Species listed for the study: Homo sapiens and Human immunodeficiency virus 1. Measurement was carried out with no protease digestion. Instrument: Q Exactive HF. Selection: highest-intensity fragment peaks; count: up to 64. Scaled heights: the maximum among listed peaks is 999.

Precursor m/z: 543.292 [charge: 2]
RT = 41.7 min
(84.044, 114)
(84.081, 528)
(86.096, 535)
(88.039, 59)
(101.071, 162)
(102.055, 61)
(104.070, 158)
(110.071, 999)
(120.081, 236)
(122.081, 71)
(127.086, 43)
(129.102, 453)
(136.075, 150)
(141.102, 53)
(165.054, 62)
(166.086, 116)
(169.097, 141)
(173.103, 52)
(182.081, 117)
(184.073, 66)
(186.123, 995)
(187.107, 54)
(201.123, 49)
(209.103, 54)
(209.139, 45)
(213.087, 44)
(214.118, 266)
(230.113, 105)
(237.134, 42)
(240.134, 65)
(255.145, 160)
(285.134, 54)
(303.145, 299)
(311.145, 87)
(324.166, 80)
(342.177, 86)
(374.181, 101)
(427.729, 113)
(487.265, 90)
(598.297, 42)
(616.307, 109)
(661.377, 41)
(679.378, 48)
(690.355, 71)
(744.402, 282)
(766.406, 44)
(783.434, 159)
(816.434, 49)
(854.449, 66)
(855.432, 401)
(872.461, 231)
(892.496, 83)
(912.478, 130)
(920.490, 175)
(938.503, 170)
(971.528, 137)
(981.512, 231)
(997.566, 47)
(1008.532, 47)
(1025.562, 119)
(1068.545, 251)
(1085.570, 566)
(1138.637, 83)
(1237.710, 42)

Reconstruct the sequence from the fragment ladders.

The precursor appears at m/z 543.292 with charge 2+; its neutral mass is 1084.569 Da.

y ladder from the C-terminus, baseline water + proton = 19.018:
y1 166.086: +147.068 = F
y2 303.145: +137.059 = H
y3 374.181: +71.036 = A
y4 487.265: +113.084 = L/I
y5 616.307: +129.042 = E
y6 744.402: +128.095 = K
y7 872.461: +128.059 = Q
y8 971.528: +99.067 = V
From: last y ion; to: whole peptide (MH+); difference: 114.05 = N

b series, read from the N-terminus, starting from a proton (1.007):
b2 214.118: +213.111 = perhaps G + R, or N + V (order unknown)
b3 342.177: +128.059 = Q
b 783.434: +441.257 = a gap (residues unknown)
b 920.490: +137.056 = H
End of the b ladder to MH+ - H2O: 147.08 = F

The matched sequence, NVQKELAHF, has a theoretical mass of 1084.567 Da. The mass differences alone cannot distinguish L from I.

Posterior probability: 99%
What each peak is: 84.044 -> immonium E-H2O | 84.081 -> immonium K-NH3 | 86.096 -> immonium L/I | 101.071 -> immonium Q | 102.055 -> immonium E | 110.071 -> immonium H | 120.081 -> immonium F | 166.086 -> y(1) | 186.123 -> a(2) | 209.103 -> int. AH | 214.118 -> b(2) | 285.134 -> y(2)-H2O | 303.145 -> y(2) | 324.166 -> b(3)-H2O | 342.177 -> b(3) | 374.181 -> y(3) | 427.729 -> y(7)-H2O++ | 487.265 -> y(4) | 598.297 -> y(5)-H2O | 616.307 -> y(5) | 744.402 -> y(6) | 766.406 -> b(7)-NH3 | 783.434 -> b(7) | 854.449 -> y(7)-H2O | 855.432 -> y(7)-NH3 | 872.461 -> y(7) | 892.496 -> a(8) | 920.490 -> b(8) | 971.528 -> y(8) | 1085.570 -> p